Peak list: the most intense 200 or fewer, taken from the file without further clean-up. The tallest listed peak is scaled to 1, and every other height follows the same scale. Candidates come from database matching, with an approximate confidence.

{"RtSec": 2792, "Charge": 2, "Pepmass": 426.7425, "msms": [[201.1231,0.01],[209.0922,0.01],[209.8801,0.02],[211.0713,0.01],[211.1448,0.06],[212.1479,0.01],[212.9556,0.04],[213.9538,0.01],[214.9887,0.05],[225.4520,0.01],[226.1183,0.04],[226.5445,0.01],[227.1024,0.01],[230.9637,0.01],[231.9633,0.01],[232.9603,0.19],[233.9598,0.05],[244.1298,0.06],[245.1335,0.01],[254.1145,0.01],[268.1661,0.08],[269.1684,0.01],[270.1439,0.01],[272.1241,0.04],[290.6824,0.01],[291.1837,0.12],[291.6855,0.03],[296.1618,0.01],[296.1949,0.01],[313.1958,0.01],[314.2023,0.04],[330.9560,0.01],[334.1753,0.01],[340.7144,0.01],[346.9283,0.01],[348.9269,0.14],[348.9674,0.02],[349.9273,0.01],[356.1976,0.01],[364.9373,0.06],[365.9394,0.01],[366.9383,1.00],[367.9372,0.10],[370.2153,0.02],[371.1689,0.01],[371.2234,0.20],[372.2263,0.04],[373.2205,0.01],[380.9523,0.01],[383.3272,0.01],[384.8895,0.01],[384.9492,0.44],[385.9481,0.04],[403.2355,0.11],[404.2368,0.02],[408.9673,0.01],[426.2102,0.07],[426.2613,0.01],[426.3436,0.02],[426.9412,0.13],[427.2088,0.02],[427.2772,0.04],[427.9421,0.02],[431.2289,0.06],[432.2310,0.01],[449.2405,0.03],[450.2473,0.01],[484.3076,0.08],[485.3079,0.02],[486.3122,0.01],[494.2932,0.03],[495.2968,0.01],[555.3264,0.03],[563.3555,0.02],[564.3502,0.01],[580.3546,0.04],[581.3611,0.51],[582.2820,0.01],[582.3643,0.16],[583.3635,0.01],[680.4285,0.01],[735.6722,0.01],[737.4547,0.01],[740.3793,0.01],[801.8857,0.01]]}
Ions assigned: a3 (244.13), a3 M+1 (245.13), b3-H2O (254.11), internal-PIG (268.17), internal-PIG M+1 (269.17), b3 (272.12), y5²⁺ (291.18), y5²⁺ M+1 (291.69), y2 (314.20), internal-IGY (334.18), y6²⁺ (340.71), y3 (371.22), y3 M+1 (372.23), internal-PIGY (431.23), internal-PIGY M+1 (432.23), y4 (484.31), y4 M+1 (485.31), y4 M+2 (486.31), y5 (581.36), y5 M+1 (582.36), y5 M+2 (583.36), y6 (680.43), y7 (737.45)
Peptide candidates:
  DGVPIGYK[+4.0251] (confidence 99%)
Mods: a SILAC label on K8
Formula: C39H57[2H]4N9O12
Calculated mass: 851.4691 Da
Error: +1.6 ppm
Matched intensity: 33%
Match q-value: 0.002
Protein match: Peptidyl-prolyl cis-trans isomerase H (PPIH, O43447)
Observed mass: 851.470 Da
Order not fixed by the main ion series: Y7-K8

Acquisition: The sample is from Homo sapiens. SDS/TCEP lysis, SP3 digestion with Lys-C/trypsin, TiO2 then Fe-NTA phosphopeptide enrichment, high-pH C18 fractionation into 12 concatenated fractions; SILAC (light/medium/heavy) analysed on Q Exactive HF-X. Experimental condition: strain: Jurkat (CD22BBz CAR clone) co-incubated with NALM6; material: cells; time: 15 min co-incubation; extract: phosphopeptides (TiO2 and Fe-NTA enrichment); fraction: high pH fraction 11. Digested with trypsin. Spectra were acquired by HCD fragmentation; the instrument was Q Exactive HF-X.